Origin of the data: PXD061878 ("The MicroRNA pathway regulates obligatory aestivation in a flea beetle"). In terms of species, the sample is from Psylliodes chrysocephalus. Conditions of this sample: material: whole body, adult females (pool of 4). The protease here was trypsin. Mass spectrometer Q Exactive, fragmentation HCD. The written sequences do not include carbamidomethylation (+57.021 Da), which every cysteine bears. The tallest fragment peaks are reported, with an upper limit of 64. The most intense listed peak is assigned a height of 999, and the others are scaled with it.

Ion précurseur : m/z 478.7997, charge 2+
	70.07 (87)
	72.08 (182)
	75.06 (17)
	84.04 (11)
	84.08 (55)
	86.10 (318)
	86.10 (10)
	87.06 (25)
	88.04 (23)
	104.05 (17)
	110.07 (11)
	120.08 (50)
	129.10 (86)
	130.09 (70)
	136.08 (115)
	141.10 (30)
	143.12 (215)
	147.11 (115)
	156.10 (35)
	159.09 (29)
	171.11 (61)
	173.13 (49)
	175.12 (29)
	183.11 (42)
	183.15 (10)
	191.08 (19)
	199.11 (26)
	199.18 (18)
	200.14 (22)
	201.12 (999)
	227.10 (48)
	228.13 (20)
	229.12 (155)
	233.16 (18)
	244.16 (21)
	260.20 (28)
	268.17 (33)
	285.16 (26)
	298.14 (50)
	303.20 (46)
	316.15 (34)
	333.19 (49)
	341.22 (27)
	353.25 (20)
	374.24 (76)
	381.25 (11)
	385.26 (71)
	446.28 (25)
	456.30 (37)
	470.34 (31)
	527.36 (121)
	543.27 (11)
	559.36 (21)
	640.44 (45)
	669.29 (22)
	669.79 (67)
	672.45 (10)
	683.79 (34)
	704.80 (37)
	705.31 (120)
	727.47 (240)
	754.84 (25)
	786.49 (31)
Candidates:
  GINLLLWK | 0.95
PTMs: none | Chemical formula: C47H77N11O10 | Mass error: -0.7 ppm | Matched intensity: 27% | Bond coverage: 6 of 7 | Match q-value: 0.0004 | Protein: Peroxidase (PSYICH_LOCUS2199, A0A9P0G724) | Residues: 591-598 | Taxon: Psylliodes chrysocephalus | Order not shown by the fragments: G1-I2
Matched peaks: 147.11 [y1 +K], 333.19 [y2 +W], 446.28 [y3 +L], 559.36 [y4 +L], 672.45 [y5 +L], 786.49 [y6 +N], 171.11 [b2 +GI], 285.16 [b3 +N], 129.10 [y1-H2O], 130.09 [y1-NH3], 143.12 [a2], 341.22 [internal-INL], 84.08 [imm K-NH3], 86.10 [imm L/I], 87.06 [imm N], 159.09 [imm W]